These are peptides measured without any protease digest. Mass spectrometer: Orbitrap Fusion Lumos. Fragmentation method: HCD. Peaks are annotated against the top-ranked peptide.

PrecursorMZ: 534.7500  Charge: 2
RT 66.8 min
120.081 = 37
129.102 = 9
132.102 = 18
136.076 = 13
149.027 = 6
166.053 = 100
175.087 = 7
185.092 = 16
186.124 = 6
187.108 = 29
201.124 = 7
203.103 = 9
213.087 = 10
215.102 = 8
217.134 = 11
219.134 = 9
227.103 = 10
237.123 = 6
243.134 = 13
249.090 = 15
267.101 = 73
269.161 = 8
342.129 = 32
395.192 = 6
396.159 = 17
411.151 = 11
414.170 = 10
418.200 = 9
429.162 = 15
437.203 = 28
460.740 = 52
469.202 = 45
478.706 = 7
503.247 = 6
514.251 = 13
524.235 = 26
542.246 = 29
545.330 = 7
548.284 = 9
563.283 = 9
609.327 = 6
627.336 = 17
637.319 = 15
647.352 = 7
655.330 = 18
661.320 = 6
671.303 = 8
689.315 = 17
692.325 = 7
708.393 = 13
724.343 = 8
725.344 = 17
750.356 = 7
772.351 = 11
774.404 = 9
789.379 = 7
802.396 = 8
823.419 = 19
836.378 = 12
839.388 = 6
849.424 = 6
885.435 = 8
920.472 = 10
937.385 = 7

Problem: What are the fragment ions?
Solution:
mz,ion
166.053,y1
267.101,y2
414.170,y3
542.246,b5
655.330,b6
802.396,b7
203.103,y2-CH4SO
249.090,y2-H2O
396.159,y3-H2O
437.203,b4-H2O
524.235,b5-H2O
637.319,b6-H2O
885.435,b8-H2O
514.251,a5
627.336,a6
774.404,a7
342.129,internal-PED
429.162,internal-PEDS
689.315,internal-PEDSIF
120.081,immonium F

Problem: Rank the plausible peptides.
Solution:
- IPEDSIFTM(+15.99) - very high, 98%

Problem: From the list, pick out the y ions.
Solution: y1, y2 and y3.

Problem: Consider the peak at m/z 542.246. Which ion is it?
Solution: The peak at m/z 542.246 is assigned to b5, which represents the first 5 residues (IPEDS), charge 1+.

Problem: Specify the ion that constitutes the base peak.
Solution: mz=166.053; ion=y1; description=the last residue (M), charge 1+